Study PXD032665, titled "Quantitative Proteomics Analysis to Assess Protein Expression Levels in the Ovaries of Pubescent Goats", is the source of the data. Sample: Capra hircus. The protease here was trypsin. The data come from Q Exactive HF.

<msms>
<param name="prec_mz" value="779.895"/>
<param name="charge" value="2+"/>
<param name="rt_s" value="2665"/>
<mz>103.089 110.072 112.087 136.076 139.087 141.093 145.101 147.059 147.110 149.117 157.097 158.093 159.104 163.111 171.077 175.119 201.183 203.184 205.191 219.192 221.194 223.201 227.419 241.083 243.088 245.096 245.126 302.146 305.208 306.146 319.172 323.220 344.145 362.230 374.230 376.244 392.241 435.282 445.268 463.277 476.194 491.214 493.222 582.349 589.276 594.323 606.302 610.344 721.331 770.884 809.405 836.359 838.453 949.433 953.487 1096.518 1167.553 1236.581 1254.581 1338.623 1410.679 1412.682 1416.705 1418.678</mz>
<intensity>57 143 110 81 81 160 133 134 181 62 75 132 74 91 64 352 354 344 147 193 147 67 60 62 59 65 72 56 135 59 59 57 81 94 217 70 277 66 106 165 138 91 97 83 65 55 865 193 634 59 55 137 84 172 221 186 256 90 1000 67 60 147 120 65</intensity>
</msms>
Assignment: [+304.2054]-SAFIDDLC[+71.0371]GSR
Conf.: highly likely
Modifications: an iTRAQ 8-plex tag on the N-terminus and propionamide on C8
Intensity explained: 48%
Cleavages seen: 9 of 10
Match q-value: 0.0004
Observed mass: 1557.775 Da
Stretches of unproven order: G9-S10
Identified fragments:
175.119  y1
319.172  y3
493.222  y4
606.302  y5
721.331  y6
836.359  y7
949.433  y8
1096.518  y9
1167.553  y10
392.241  b1
463.277  b2
610.344  b3
838.453  b5
953.487  b6
158.093  y1-NH3
245.126  y2-NH3
302.146  y3-NH3
476.194  y4-NH3
589.276  y5-NH3
445.268  b2-H2O
435.282  a2
582.349  a3
770.884  p-H2O++
344.145  int(IDD)
491.214  int(FIDD)
112.087  immonium R-NH3